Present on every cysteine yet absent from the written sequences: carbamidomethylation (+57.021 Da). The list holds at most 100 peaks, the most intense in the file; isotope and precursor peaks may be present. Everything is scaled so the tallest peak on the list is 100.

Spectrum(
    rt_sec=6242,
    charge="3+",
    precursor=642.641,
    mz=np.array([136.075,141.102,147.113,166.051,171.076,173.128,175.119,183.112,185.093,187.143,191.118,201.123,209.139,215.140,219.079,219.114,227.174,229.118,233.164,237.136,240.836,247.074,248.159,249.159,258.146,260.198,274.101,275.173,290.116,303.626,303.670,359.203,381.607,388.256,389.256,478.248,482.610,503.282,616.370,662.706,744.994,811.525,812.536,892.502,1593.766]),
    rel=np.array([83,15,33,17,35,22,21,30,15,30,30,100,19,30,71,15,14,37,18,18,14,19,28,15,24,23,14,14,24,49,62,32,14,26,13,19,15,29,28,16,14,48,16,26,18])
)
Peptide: DLELEM(ox)GDDYILDLQK
How sure: very likely
Elemental formula: C83H132N18O32S; Intensity explained: 33%; Bond coverage: 7 of 15; Protein match: GTP-binding protein 4 (GTPBP4, Q9BZE4); Precursor neutral mass: 1924.901 Da
Labelled peaks: 136.075 immonium Y, 147.113 y1, 201.123 a2, 229.118 b2, 258.146 y2-NH3, 275.173 y2, 388.256 y3, 389.256 y3 iso1, 503.282 y4, 616.370 y5, 892.502 y7

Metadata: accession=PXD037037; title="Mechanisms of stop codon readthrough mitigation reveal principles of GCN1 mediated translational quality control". Species listed for the study: Caenorhabditis elegans and Homo sapiens. Proteolysis: trypsin. Mass spectrometer Q Exactive HF, fragmentation HCD.